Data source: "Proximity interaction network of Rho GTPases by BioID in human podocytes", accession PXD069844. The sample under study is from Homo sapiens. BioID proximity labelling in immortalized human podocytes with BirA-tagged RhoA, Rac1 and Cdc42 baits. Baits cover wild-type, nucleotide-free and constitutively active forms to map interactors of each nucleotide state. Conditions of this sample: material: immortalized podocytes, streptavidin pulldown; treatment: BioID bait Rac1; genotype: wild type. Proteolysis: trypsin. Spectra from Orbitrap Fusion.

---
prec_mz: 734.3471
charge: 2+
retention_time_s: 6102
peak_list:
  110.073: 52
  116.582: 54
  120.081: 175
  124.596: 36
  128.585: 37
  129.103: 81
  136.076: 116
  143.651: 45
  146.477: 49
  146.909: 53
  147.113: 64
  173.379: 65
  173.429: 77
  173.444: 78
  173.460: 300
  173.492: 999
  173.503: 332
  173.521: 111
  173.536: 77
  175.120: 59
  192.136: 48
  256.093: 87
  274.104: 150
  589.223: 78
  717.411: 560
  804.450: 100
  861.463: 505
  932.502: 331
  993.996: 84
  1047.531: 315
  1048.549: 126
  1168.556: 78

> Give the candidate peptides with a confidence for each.
DGTFDAGSPGFQLR
Reliability: near certain, 99%

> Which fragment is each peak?
717.41: y_6, 861.46: y_8, 932.50: y_9, 1047.53: y_10, 120.08: imm(F), 274.10: b_3, 804.45: y_7, 256.09: b_3-H2O, 589.22: b_6-H2O, 175.12: y_1

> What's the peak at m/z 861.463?
m/z 861.463 = y_8; the last 8 residues (GSPGFQLR), charge 1+.

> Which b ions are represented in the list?
b3.